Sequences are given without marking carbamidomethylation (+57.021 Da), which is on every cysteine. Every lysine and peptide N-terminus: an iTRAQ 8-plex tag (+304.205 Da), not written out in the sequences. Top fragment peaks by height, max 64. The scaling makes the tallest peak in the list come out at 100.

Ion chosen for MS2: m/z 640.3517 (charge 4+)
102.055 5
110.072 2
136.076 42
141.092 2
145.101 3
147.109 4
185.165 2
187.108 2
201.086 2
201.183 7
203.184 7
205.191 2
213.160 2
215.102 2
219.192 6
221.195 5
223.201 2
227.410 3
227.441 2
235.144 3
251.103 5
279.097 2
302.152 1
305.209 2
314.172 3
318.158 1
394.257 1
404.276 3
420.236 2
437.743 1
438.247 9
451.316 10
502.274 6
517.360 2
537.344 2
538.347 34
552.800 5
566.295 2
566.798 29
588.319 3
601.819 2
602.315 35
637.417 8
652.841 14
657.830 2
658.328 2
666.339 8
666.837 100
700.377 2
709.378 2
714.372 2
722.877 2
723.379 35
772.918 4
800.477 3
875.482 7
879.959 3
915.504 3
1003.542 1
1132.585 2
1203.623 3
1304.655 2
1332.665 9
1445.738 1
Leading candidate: LRGEDQEAELVVDYVSK (99%)
Mods: only the fixed ones; Elemental formula: C98[13C]14H184N28[15N]2O37; Error: -2.8 ppm; Matched intensity: 79%; Backbone bonds with an ion: 13 of 16; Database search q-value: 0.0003; Observed mass: 2557.378 Da; Stretches of unproven order: R2-D5
Peaks accounted for: b9^2 (666.837), Y immonium (136.076), b8^2 (602.315), b10^2 (723.379), y2 (538.347), b7^2 (566.798), y1 (451.316), b5^2 (438.247), b9 (1332.665), y3 (637.417), b5 (875.482), b6^2 (502.274), E immonium (102.055), int(DY-28) (251.103), b11^2 (772.918), b13^2 (879.959), y4 (800.477), int(AEL) (314.172), y5 (915.504), b8 (1203.623), cleaved tag (305.209), int(VS) (187.108), b9-17^2 (658.328), int(DY) (279.097), int(LV-28) (185.165), b7 (1132.585), int(VD) (215.102), int(EA) (201.086), int(LV) (213.160), b9-18^2 (657.830), y16^3 (714.372), b10 (1445.738), b6 (1003.542)

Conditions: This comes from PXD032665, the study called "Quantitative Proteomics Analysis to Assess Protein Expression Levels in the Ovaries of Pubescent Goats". The biological material was derived from Capra hircus. Sample details: strain: Anhui white goat; material: ovary; itraq mix: prepubertal and pubertal ovaries. Enzymatic digestion was performed using trypsin. Note that the instrument was Q Exactive HF.